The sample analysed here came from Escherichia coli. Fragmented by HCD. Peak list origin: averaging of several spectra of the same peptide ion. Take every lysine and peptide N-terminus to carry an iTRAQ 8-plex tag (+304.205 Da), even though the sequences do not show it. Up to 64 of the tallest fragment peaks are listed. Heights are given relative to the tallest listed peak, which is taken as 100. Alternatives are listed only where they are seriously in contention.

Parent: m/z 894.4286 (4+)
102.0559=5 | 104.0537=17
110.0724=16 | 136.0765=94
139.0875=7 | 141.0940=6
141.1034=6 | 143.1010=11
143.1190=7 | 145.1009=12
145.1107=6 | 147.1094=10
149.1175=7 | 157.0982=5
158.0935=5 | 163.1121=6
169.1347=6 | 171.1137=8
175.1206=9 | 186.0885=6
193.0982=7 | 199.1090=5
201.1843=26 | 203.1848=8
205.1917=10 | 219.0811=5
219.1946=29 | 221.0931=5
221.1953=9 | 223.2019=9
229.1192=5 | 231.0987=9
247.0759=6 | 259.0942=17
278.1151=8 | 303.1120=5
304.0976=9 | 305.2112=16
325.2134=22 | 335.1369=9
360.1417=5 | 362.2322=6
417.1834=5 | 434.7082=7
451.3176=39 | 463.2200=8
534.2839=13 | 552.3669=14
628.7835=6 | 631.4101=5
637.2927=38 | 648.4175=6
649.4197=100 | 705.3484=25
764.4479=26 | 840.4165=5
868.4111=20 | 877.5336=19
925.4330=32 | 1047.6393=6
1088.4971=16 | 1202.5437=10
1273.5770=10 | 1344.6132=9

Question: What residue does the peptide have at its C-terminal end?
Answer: K = lysine.

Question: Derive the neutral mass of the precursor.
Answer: 3573.685 Da, calculated as (m/z − 1.00728) × 4.

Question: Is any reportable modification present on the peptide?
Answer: No, none.

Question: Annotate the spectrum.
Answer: y1 +K (451.3176), y2 +T (552.3669), y3 +P (649.4197), y3^2 (325.2134), y4 +D (764.4479), y5 +L (877.5336), y7 +GI (1047.6393), b1 +G (362.2322), b3 +GD (534.2839), b5 +GN (705.3484), b6 +Y (868.4111), b7 +G (925.4330), b8 +Y (1088.4971), b9 +N (1202.5437), b10 +A (1273.5770), b11 +A (1344.6132), y3-H2O (631.4101), a6 (840.4165), internal GI-CO (143.1190), internal NA-CO (158.0935), internal GI (171.1137), internal NA (186.0885), internal YG-CO (193.0982), internal PT (199.1090), internal DM-CO (219.0811), internal YG (221.0931), internal ID (229.1192), internal TE (231.0987), internal DM (247.0759), internal EE (259.0942), internal NY (278.1151), internal GNM (303.1120), internal DMG (304.0976), internal GNY (335.1369), internal TEE (360.1417), internal IDMG (417.1834), immonium E (102.0559), immonium M (104.0537), immonium Y (136.0765), tag ion (305.2112)

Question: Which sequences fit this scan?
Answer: {"GGDGNYGYNAATEEYGNMIDMGILDPTK": "99%"}